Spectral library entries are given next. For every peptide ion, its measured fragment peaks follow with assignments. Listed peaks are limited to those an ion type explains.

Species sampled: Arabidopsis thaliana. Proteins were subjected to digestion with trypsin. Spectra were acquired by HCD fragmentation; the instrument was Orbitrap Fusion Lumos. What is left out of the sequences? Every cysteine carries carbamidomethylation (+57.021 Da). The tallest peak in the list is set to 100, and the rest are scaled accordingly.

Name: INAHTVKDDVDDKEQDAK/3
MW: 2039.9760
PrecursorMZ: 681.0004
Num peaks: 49
200.140 15 a2
209.104 15 AH internal
218.150 100 y2
228.135 37 b2
239.114 8 HT internal
299.172 10 b3
333.178 11 y3
408.237 15 a4
417.204 20 y7++
436.232 14 b4
461.236 12 y4
474.718 12 y8++
497.751 15 b9++
524.253 33 y9++
537.280 16 b5
581.612 18 y15+++
581.766 14 y10++
590.278 22 y5
604.799 8 b11++
605.293 23 y16+++
618.338 9 b6-H2O
636.349 14 b6
639.281 9 y11++
643.306 23 y17+++
643.640 31 y17+++ iso1
662.317 10 b12++
674.997 28 p-H2O+++
703.327 18 y12++
718.374 23 y6
726.357 9 b13++
752.861 13 y13++
803.384 39 y14++
833.400 30 y7
862.908 13 y15-H2O++
863.408 15 y15-NH3++
871.913 27 y15++
898.433 10 y16-H2O++
903.421 9 b16-H2O++
903.921 15 b16-NH3++
907.432 31 y16++
912.423 41 b16++
948.430 53 y8
955.942 8 y17-NH3++
964.454 18 y17++
994.494 20 b9
1047.496 13 y9
1093.559 8 b10
1162.525 8 y10
1277.549 17 y11
Confidence: 99%

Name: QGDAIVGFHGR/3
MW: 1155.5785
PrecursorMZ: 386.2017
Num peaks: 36
110.072 13 immonium H
120.081 40 immonium F
129.103 13 VG-CO internal
157.097 3 VG internal
157.134 12 AI-CO internal
158.093 6 a2
159.077 5 DA-CO internal
169.061 13 b2-NH3
175.119 21 y1
185.104 24 y3++
185.128 5 AI internal
185.165 13 IV-CO internal
187.072 4 DA internal
213.160 4 IV internal
232.141 20 y2
244.093 7 GDA internal
258.638 13 y4++
283.104 7 b3-H2O
284.089 22 b3-NH3
287.149 35 y5++
336.683 34 y6++
342.156 5 GFH internal
352.173 5 y3-NH3
354.142 32 b4-H2O
355.128 13 b4-NH3
369.200 36 y3
372.153 3 b4
380.197 4 p-H2O+++
393.225 3 y7++
467.226 36 b5-H2O
516.269 17 y4
556.265 6 y5-NH3
573.290 100 y5
623.316 6 b7-H2O
655.334 3 y6-NH3
672.359 45 y6
Confidence: 99%

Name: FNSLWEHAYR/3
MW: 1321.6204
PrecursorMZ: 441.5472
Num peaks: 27
120.081 100 immonium F
136.076 10 immonium Y
159.092 26 immonium W
173.129 17 SL-CO internal
174.088 3 NS-CO internal
175.119 14 y1
183.113 3 SL-H2O internal
201.124 15 SL internal
202.083 6 NS internal
234.125 4 a2
245.093 7 b2-NH3
262.120 8 b2
273.644 9 y4++
297.157 4 NSL-H2O internal
315.168 5 NSL internal
329.159 4 y5-H2O++
338.182 6 y2
409.221 13 y3
422.692 14 y6-NH3++
431.205 16 y6++
487.748 6 y7++
531.264 8 y8++
546.281 31 y4
579.775 10 y9-NH3++
675.324 29 y5
861.404 35 y6
974.489 4 y7
Confidence: 99%

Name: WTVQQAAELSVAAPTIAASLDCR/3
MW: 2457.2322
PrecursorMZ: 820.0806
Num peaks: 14
175.119 34 y1
335.150 31 y2
552.281 15 y10++
650.297 15 y5
721.332 27 y6
785.393 12 b7
792.372 32 y7
905.454 15 y8
914.444 18 b8
1096.540 19 b10-H2O
1097.538 60 b10-NH3
1103.553 100 y10
1174.584 15 y11
1245.628 16 y12
Confidence: 90%